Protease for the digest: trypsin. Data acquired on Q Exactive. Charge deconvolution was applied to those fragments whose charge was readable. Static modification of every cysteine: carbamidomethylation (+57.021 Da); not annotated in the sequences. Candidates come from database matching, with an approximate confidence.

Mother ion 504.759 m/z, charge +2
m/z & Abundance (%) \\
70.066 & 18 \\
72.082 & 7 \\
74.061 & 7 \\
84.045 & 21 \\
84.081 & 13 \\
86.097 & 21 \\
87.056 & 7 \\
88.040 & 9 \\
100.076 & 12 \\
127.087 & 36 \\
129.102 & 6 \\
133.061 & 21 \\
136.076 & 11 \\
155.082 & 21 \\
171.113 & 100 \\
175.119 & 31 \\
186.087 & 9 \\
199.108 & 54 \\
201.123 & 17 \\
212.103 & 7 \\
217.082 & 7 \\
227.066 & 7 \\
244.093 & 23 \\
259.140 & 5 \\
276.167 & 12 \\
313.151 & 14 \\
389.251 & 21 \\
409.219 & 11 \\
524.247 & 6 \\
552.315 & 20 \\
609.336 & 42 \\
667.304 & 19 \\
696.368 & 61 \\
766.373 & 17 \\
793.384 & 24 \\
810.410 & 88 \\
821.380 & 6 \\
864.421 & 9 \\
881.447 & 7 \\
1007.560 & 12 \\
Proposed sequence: (+26)-TANSGYLTR
Est. probability: 0.85
Backbone bonds with an ion: 8 of 8; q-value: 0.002; Precursor neutral mass: 1007.503 Da; Order not shown by the fragments: none
Explained peaks: 175.119 = y1 | 276.167 = y2 | 389.251 = y3 | 552.315 = y4 | 609.336 = y5 | 696.368 = y6 | 810.410 = y7 | 881.447 = y8 | 199.108 = b2 | 313.151 = b3 | 259.140 = y2-NH3 | 793.384 = y7-NH3 | 864.421 = y8-NH3 | 100.076 = a1 | 171.113 = a2 | 186.087 = internal AN | 74.061 = immonium T | 86.097 = immonium L/I | 87.056 = immonium N | 136.076 = immonium Y